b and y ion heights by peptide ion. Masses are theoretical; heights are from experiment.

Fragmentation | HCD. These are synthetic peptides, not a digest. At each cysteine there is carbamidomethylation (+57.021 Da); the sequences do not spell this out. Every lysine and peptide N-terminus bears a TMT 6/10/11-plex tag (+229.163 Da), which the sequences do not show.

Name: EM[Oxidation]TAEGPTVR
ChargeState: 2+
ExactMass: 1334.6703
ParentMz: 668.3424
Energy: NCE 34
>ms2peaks
[175.119,730] y1;
[274.187,100] y2;
[359.213,420] b1;
[375.235,10] y3;
[472.288,70] y4;
[506.248,40] b2;
[529.309,1000] y5;
[607.296,60] b3;
[658.352,80] y6;
[678.333,90] b4;
[729.389,540] y7;
[807.376,180] b5;
[830.437,200] y8;
[864.397,150] b6;
[977.472,20] y9;
[1062.497,50] b8;
[1161.566,20] b9
$$$$

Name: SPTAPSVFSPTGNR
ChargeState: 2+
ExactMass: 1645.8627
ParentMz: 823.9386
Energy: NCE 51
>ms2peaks
[175.119,570] y1;
[289.162,50] y2;
[317.202,1000] b1;
[346.183,130] y3;
[414.255,50] b2;
[447.231,40] y4;
[515.303,460] b3;
[544.284,190] y5;
[586.340,520] b4;
[631.316,90] y6;
[683.393,30] b5;
[770.425,180] b6;
[778.384,60] y7;
[869.493,30] b7;
[877.453,30] y8;
[964.485,30] y9;
[1061.537,30] y10;
[1132.575,10] y11;
[1233.622,10] y12
$$$$

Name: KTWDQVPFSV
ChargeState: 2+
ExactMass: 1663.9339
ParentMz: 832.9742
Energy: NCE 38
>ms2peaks
[205.118,70] y2;
[352.187,50] y3;
[449.239,150] y4;
[559.324,1000] b5++;
[587.428,80] b1;
[608.858,360] b6++;
[657.385,60] b7++;
[688.476,40] b2;
[730.919,30] b8++;
[874.555,20] b3;
[989.582,230] b4;
[1117.641,260] b5;
[1216.709,100] b6
$$$$